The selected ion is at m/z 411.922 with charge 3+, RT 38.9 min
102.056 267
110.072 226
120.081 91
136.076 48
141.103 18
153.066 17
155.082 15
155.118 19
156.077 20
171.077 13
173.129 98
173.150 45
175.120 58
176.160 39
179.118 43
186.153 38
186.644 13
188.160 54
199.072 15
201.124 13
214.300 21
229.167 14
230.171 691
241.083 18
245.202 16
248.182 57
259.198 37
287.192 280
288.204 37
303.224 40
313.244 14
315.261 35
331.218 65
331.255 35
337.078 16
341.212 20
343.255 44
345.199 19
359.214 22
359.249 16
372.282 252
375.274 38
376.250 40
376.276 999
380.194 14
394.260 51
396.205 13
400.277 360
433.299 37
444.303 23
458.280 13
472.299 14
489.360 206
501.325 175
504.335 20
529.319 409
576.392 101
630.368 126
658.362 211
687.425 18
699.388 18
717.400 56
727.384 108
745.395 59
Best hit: (tmt)-GIEESLK(tmt)
Confidence in the match: very strong, 98%
Molecular formula: C49[13C]8H98N10[15N]2O17
Monoisotopic mass: 1232.7382 Da
Matched intensity: 75%
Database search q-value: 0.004
Protein: Hydroxyacyl-coenzyme A dehydrogenase, mitochondrial (Hadh, Q61425)
Protein positions: 69-75
Precursor neutral mass: 1232.744 Da
Stretches of unproven order: none
Interpreted peaks: 102.056 immonium E | 173.129 int. SL-28 | 201.124 int. SL | 230.171 intact tag | 259.198 a1 | 287.192 b1 | 359.249 y1-17 | 372.282 a2 | 376.276 y1 | 400.277 b2 | 489.360 y2 | 501.325 a3 | 529.319 b3 | 576.392 y3 | 630.368 a4 | 658.362 b4 | 687.425 y4-18 | 717.400 a5 | 727.384 b5-18 | 745.395 b5

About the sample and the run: Sample from Mus musculus. Cleavage enzyme: trypsin. Source instrument: Q Exactive HF.